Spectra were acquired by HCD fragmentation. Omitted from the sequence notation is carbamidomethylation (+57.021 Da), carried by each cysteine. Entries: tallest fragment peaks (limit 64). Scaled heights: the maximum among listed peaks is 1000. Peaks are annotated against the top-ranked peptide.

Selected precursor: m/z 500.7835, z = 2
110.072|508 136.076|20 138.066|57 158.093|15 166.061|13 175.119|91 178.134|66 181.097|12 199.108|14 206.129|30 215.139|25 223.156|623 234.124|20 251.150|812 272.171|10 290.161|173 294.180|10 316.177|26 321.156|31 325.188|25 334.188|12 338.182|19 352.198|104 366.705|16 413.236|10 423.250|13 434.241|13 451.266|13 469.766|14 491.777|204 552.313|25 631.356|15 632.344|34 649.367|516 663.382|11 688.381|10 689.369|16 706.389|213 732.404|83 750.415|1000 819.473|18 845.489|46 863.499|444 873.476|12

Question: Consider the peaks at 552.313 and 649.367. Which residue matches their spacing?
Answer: With a residue mass of 97.053, proline (P) matches the gap of 97.054.

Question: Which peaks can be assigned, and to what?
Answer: y1 at 175.119, y2 at 338.182, y3 at 451.266, y4 at 552.313, y5 at 649.367, y5^2 at 325.188, y6 at 750.415, y7 at 863.499, b2 at 251.150, b3 at 352.198, b6 at 663.382, y1-17 at 158.093, y2-17 at 321.156, y3-17 at 434.241, y5-18 at 631.356, y5-17 at 632.344, y6-18 at 732.404, y6-18^2 at 366.705, y7-18 at 845.489, y7-18^2 at 423.250, b3-18 at 334.188, a2 at 223.156, p-18^2 at 491.777, internal TP-18 at 181.097, internal TP at 199.108, internal LT at 215.139, internal LTPT at 413.236, H immonium at 110.072, Y immonium at 136.076

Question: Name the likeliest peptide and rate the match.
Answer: HLTPTLYR
Assignment confidence: 0.99
Not ruled out: nothing close